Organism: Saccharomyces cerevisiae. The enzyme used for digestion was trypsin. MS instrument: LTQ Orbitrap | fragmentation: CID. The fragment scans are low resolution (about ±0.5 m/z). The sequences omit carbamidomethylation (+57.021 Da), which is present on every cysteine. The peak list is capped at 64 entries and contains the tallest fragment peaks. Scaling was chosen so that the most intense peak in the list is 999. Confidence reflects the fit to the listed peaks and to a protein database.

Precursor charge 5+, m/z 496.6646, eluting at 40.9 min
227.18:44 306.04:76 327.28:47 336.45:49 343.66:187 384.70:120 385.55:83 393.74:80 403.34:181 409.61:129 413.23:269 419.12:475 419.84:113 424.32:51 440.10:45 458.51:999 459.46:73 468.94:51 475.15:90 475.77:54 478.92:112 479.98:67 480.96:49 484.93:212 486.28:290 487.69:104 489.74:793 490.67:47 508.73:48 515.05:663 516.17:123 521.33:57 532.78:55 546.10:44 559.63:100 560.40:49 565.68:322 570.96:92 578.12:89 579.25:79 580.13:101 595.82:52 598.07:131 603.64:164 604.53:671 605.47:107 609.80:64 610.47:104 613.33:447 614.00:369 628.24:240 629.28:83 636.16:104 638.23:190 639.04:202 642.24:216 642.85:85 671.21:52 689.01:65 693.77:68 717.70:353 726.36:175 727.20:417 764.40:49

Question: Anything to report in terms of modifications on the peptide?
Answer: Yes, namely oxidation on M3.

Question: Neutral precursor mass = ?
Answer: 2478.287 Da, obtained as 5 × (m/z − 1.00728).

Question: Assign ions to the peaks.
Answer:
mz,ion
393.74,b7++
419.12,y10+++
458.51,y7++
515.05,y8++
565.68,y14+++
578.12,b10++
604.53,b11-H2O++
613.33,b11++
628.24,y10++
642.24,y16+++
671.21,b6+
726.36,b13++

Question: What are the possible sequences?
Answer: LHM[Oxidation]GTDDVRLAPELNQAIWKR [probable, 95%]